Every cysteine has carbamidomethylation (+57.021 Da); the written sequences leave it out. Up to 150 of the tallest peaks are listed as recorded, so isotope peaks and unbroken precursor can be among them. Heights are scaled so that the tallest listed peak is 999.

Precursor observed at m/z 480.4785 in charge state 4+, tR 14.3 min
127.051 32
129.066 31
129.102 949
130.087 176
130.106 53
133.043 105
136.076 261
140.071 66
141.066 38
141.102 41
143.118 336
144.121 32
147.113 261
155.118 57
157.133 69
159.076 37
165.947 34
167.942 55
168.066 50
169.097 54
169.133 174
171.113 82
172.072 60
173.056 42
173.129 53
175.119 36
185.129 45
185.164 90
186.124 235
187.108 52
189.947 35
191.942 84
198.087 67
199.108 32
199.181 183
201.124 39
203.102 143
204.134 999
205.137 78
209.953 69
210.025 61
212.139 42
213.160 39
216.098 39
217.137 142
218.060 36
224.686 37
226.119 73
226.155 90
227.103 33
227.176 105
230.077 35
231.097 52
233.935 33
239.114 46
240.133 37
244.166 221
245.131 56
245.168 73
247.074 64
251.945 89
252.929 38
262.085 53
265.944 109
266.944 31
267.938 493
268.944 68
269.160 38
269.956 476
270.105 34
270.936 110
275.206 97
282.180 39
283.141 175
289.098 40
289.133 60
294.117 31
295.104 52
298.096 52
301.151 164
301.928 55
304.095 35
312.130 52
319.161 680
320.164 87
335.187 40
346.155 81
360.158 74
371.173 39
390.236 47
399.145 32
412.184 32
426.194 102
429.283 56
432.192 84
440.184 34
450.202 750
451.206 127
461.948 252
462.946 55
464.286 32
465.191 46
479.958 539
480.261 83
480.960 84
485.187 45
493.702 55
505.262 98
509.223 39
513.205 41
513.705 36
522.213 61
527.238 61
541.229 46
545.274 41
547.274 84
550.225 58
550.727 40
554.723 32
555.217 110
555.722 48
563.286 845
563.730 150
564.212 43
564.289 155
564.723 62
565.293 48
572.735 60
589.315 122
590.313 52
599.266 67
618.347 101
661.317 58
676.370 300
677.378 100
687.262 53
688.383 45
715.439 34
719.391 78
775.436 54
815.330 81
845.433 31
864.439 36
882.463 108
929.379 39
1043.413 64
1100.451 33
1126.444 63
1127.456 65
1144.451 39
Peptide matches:
* KCHTCQNGGTVILMDGK, very strong
Modified residues: only the fixed ones
Calculated mass: 1917.8859 Da
Precursor mass error: -0.5 ppm
Bond coverage: 15 of 16
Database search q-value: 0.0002
Species: Homo sapiens
Order not fixed by the main ion series: K1-C2
Peak annotations: 129.102 -> y(1)-H2O | 130.087 -> y(1)-NH3 | 130.106 -> y(1)-H2O isotope | 133.043 -> C(cam) immonium | 141.066 -> internal-GT-H2O | 147.113 -> y(1) | 159.076 -> internal-GT | 172.072 -> internal-NG | 173.056 -> internal-DG | 173.129 -> internal-TV-CO | 185.164 -> internal-VI-CO | 186.124 -> y(2)-H2O | 187.108 -> y(2)-NH3 | 198.087 -> internal-GGT-H2O | 199.181 -> internal-IL-CO | 201.124 -> internal-TV | 204.134 -> y(2) | 205.137 -> y(2) isotope | 213.160 -> internal-VI | 216.098 -> internal-GGT | 217.137 -> internal-LM-CO | 227.176 -> internal-IL | 239.114 -> internal-HT | 245.131 -> internal-LM | 247.074 -> internal-MD | 262.085 -> internal-TC | 289.098 -> internal-CQ | 289.133 -> b(2) | 298.096 -> internal-CH | 301.151 -> y(3)-H2O | 304.095 -> internal-MDG | 319.161 -> y(3) | 320.164 -> y(3) isotope | 360.158 -> internal-LMD | 399.145 -> internal-CHT | 426.194 -> b(3) | 432.192 -> y(4)-H2O | 450.202 -> y(4) | 451.206 -> y(4) isotope | 465.191 -> b(7)++ | 485.187 -> b(8)-NH3++ | 493.702 -> b(8)++ | 509.223 -> b(4)-H2O | 513.205 -> b(9)-H2O++ | 513.705 -> b(9)-H2O++ isotope | 522.213 -> b(9)++ | 527.238 -> b(4) | 545.274 -> y(5)-H2O | 563.286 -> y(5) | 563.730 -> b(10)-H2O++ | 564.289 -> y(5) isotope | 565.293 -> y(5) 2nd isotope | 572.735 -> b(10)++ | 676.370 -> y(6) | 677.378 -> y(6) isotope | 687.262 -> b(5) | 775.436 -> y(7) | 815.330 -> b(6) | 929.379 -> b(7) | 1043.413 -> b(9) | 1126.444 -> b(10)-H2O | 1127.456 -> b(10)-H2O isotope | 1144.451 -> b(10)

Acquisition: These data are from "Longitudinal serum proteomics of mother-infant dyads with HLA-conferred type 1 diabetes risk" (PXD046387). Source organism: Homo sapiens. Sample conditions: material: serum; clinical group: HLA-conferred type 1 diabetes risk; time: time of delivery. Enzymatic digestion was performed using trypsin. Spectra were recorded on Q Exactive HF using HCD fragmentation.